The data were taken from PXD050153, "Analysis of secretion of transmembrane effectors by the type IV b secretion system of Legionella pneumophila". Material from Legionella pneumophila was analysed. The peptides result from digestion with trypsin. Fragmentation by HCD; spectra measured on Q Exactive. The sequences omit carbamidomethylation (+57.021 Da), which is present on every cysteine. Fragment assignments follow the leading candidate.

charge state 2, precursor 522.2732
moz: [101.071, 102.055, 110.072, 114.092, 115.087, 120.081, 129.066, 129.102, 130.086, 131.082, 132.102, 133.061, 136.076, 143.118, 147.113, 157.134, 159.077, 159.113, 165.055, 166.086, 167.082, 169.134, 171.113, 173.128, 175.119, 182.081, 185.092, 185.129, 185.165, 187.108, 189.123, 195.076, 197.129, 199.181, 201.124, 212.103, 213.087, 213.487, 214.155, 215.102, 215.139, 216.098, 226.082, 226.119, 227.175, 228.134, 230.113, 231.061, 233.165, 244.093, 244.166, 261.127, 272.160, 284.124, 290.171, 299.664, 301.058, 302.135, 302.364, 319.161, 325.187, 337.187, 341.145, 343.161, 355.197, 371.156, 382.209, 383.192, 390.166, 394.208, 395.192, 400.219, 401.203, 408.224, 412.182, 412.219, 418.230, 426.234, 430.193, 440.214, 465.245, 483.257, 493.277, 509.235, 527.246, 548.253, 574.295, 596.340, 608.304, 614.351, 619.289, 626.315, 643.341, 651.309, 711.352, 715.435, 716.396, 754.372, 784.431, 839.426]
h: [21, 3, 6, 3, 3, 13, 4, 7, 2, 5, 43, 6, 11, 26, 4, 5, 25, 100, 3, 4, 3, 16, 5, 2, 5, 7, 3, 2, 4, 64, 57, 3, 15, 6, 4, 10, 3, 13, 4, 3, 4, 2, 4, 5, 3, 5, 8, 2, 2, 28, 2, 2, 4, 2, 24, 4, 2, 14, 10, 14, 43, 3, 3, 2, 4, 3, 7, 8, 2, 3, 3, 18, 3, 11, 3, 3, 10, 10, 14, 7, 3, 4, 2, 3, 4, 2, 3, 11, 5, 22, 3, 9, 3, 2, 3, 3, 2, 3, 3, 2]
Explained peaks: 132.102 (y1), 189.123 (y2), 290.171 (y3), 418.230 (y4), 614.351 (y6), 187.108 (b2), 302.135 (b3), 430.193 (b4), 527.246 (b5), 626.315 (b6), 754.372 (b7), 114.092 (y1-18), 171.113 (y2-18), 272.160 (y3-18), 400.219 (y4-18), 401.203 (y4-17), 596.340 (y6-18), 839.426 (y8-18), 284.124 (b3-18), 412.182 (b4-18), 509.235 (b5-18), 608.304 (b6-18), 159.113 (a2), 131.082 (int. TG-28), 159.077 (int. TG), 169.134 (int. PV-28), 197.129 (int. PV), 212.103 (int. QT-18), 215.102 (int. VD), 216.098 (int. DQ-28), 226.119 (int. QP), 228.134 (int. VQ), 230.113 (int. QT), 244.093 (int. DQ), 325.187 (int. QPV), 341.145 (int. DQP), 343.161 (int. VDQ), 426.234 (int. PVQT), 440.214 (int. VDQP), 483.257 (int. PVQTG), 101.071 (Imm-Q)
Best hit: SVDQPVQTGL
Match probability: 0.99
Modifications: none | Matched intensity: 69% | Bonds covered: 8 of 9 | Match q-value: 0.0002 | Protein's organism: Legionella pneumophila | Neutral mass: 1042.532 Da | Specificity: one end was not made by the enzyme | Order not fixed by the main ion series: S1-V2